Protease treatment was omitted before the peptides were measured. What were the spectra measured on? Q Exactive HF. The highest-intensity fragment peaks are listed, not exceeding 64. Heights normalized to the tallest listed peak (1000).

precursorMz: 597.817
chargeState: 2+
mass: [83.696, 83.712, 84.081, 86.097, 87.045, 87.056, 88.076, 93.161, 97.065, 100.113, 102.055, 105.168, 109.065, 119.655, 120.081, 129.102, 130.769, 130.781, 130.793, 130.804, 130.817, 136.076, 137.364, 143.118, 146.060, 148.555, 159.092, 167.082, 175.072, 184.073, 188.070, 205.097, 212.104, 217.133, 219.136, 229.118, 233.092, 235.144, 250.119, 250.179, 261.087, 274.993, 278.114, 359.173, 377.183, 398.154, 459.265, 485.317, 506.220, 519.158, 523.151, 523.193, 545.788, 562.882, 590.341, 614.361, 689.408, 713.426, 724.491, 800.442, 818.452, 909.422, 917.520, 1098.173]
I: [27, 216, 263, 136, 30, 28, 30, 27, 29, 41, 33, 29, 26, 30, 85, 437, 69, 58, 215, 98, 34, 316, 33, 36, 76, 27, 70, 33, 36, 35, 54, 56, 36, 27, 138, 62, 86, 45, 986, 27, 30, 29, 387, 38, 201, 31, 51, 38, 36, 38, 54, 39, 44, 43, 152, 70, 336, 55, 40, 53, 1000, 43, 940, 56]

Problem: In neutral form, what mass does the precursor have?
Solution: 1193.619 Da, obtained as 2 × (m/z − 1.00728).

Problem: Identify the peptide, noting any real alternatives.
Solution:
1) NYVEVTRKW, near certain

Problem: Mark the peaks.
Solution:
84.08 → immonium K-NH3
87.06 → a1
102.06 → immonium E
136.08 → immonium Y
159.09 → immonium W
205.10 → y1
229.12 → internal VE
250.12 → a2
261.09 → b2-NH3
278.11 → b2
359.17 → b3-H2O
377.18 → b3
459.27 → y7++
485.32 → internal VTRK
506.22 → b4
590.34 → y4
689.41 → y5
800.44 → y6-H2O
818.45 → y6
917.52 → y7

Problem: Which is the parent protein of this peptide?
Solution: Metaxin-1 (MTX1, Q13505), residues 267 to 275.

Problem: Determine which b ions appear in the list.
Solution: b2, b3 and b4.

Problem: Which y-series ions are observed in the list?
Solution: y1, y4, y5, y6 and y7.